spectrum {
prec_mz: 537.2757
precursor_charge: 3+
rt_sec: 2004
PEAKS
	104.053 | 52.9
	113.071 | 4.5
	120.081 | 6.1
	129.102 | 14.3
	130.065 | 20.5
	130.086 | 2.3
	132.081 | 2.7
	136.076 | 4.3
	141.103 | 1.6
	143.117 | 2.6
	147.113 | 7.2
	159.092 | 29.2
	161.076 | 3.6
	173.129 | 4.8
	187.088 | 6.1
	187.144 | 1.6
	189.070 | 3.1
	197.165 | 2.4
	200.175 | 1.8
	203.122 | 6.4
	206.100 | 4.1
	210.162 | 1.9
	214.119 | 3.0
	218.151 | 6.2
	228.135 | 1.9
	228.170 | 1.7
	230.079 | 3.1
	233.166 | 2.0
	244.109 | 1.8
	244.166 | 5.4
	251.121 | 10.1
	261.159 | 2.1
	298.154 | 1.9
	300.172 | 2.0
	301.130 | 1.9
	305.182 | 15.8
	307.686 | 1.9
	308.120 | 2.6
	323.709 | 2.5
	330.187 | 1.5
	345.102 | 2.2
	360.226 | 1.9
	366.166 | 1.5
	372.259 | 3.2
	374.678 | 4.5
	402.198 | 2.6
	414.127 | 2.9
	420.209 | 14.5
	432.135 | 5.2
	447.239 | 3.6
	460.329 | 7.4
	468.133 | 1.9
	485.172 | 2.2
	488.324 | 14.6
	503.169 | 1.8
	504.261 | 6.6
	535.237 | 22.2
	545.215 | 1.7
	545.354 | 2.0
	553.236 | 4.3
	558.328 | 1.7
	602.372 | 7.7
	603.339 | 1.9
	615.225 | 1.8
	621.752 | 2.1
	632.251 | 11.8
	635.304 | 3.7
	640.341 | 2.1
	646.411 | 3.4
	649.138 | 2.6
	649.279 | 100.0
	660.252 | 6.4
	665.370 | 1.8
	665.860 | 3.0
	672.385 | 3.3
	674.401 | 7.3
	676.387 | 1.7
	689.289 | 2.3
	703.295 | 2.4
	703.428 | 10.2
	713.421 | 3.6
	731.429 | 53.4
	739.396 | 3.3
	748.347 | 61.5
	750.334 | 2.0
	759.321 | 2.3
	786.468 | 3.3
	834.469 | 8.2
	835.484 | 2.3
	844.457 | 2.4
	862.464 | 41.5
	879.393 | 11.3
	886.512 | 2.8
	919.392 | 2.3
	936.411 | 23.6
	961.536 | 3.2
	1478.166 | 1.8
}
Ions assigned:
  104.05 immonium M
  120.08 immonium F
  129.10 y1-H2O
  130.09 y1-NH3
  147.11 y1
  159.09 immonium W
  161.08 int(GM-CO)
  189.07 int(GM)
  200.18 a2
  210.16 b2-H2O
  214.12 int(VN)
  218.15 y2
  228.17 b2
  230.08 int(ND)
  233.17 int(FL-CO)
  244.11 int(WG)
  261.16 int(FL)
  300.17 int(LW)
  305.18 y3
  345.10 int(NDD)
  360.23 int(VFL)
  366.17 y7-NH3++
  374.68 y7++
  402.20 y4-H2O
  420.21 y4
  432.14 int(NDDS)
  447.24 int(FLW)
  460.33 a4
  488.32 b4
  504.26 int(FLWG)
  535.24 y5
  553.24 y10-NH3++
  632.25 y6-NH3
  646.41 a5
  649.28 y6
  674.40 b5
  703.43 a6
  713.42 b6-H2O
  731.43 b6
  748.35 y7
  834.47 a7
  844.46 b7-H2O
  862.46 b7
  879.39 y8
  919.39 y9-NH3
  936.41 y9
  961.54 b8
Top hit: KVFLWGMVNDDSAK
Chance of being right: 0.99
Not ruled out: none close
Monoisotopic mass: 1608.7970 Da | Precursor mass error: +5.1 ppm | Matched intensity: 78% | Backbone bonds with an ion: 11 of 13 | Protein match: ATP-dependent Clp protease proteolytic subunit (clpP, F0RAN7) | Position in protein: 21-34 | Taxon: Cellulophaga lytica | Order not fixed by the main ion series: K1-V2, F3-L4

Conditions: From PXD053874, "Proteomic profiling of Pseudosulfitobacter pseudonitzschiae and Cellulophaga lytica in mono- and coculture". Species listed for the study: Cellulophaga lytica and Pseudosulfitobacter pseudonitzschiae. The sample: material: cells from agar colonies; medium: RMAR agar (1.2% agar). enzyme=trypsin. Fragment spectra were generated by HCD and measured on Orbitrap Exploris 480.